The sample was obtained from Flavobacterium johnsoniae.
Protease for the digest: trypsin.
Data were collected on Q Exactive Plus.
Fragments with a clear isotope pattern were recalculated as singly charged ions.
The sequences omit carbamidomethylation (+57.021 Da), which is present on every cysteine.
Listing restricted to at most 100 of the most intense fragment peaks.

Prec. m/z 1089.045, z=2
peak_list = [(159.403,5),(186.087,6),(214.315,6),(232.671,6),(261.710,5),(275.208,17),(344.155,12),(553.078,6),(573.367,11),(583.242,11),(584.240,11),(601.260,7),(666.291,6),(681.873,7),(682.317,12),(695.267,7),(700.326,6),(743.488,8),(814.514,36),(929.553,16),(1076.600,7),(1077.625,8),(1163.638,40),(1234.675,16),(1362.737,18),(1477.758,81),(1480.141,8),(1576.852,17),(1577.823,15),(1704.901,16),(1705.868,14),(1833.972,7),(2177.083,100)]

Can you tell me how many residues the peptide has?
22 residues in total.

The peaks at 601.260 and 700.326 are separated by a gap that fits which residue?
With a residue mass of 99.068, valine (V) matches the gap of 99.066.

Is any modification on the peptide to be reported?
The answer is no.

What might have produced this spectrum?
GTNAEGAVDQASFDAGIANIKK, confident

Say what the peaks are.
275.208 is y2, 573.367 is y5, 743.488 is y7, 814.514 is y8, 929.553 is y9, 1076.600 is y10, 1163.638 is y11, 1234.675 is y12, 1362.737 is y13, 681.873 is y13^2, 1477.758 is y14, 1576.852 is y15, 1704.901 is y17, 344.155 is b4, 601.260 is b7, 700.326 is b8, 583.242 is b7-H2O, 584.240 is b7-NH3, 682.317 is b8-H2O, 2177.083 is parent, 186.087 is int NA

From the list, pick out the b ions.
b4, b7 and b8.

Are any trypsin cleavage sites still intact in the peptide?
1, located after K21.

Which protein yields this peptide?
Tetratricopeptide repeat-containing protein (SAMN05444388_1117, A0A1M5T6F1), residues 353 to 374.

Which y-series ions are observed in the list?
y2, y5, y7, y8, y9, y10, y11, y12, y13, y14, y15 and y17.